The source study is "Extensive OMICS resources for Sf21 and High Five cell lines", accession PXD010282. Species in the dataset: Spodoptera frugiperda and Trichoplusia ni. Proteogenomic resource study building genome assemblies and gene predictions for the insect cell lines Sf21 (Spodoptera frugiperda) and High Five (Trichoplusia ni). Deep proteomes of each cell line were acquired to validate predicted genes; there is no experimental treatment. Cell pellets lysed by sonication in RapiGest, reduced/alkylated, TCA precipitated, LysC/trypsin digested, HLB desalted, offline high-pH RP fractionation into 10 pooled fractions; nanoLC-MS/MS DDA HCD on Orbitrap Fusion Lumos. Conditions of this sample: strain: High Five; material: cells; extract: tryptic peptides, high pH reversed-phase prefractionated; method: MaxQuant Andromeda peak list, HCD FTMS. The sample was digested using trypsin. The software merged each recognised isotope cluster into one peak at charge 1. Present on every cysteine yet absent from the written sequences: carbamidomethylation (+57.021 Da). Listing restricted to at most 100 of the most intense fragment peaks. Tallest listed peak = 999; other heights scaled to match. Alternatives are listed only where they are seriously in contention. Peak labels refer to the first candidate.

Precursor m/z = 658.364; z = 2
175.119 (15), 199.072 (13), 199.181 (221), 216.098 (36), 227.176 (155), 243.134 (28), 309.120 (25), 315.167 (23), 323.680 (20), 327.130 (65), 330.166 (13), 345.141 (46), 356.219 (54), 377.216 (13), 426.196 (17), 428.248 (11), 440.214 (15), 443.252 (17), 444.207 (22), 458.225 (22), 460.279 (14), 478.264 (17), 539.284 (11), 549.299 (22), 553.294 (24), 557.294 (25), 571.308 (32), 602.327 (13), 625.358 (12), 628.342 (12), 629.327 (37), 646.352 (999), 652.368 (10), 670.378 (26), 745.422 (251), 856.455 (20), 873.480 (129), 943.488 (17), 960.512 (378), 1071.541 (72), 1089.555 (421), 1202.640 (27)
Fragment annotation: 175.119 (y1) | 377.216 (y3) | 478.264 (y4) | 549.299 (y5) | 646.352 (y6) | 323.680 (y6++) | 745.422 (y7) | 873.480 (y8) | 960.512 (y9) | 1089.555 (y10) | 1202.640 (y11) | 227.176 (b2) | 356.219 (b3) | 443.252 (b4) | 571.308 (b5) | 670.378 (b6) | 628.342 (y6-H2O) | 629.327 (y6-NH3) | 315.167 (y6-NH3++) | 856.455 (y8-NH3) | 943.488 (y9-NH3) | 1071.541 (y10-H2O) | 553.294 (b5-H2O) | 652.368 (b6-H2O) | 199.181 (a2) | 216.098 (internal-SQ) | 243.134 (internal-LE) | 327.130 (internal-ESQ-H2O) | 330.166 (internal-LES) | 345.141 (internal-ESQ) | 444.207 (internal-ESQV) | 458.225 (internal-LESQ)
Sequence: LLESQVPATTTR
Assignment confidence: 99%
Next best: n/a
Formula: C56H98N16O20 | Theoretical neutral mass: 1314.7143 Da | Bond coverage: 10 of 11 | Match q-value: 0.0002 | Protein match: Coiled-coil domain-containing protein 43 (LOC113493237, A0A7E5VF59) | Position in protein: 93-104 | Taxon: Trichoplusia ni | Observed mass: 1314.713 Da | Order not shown by the fragments: none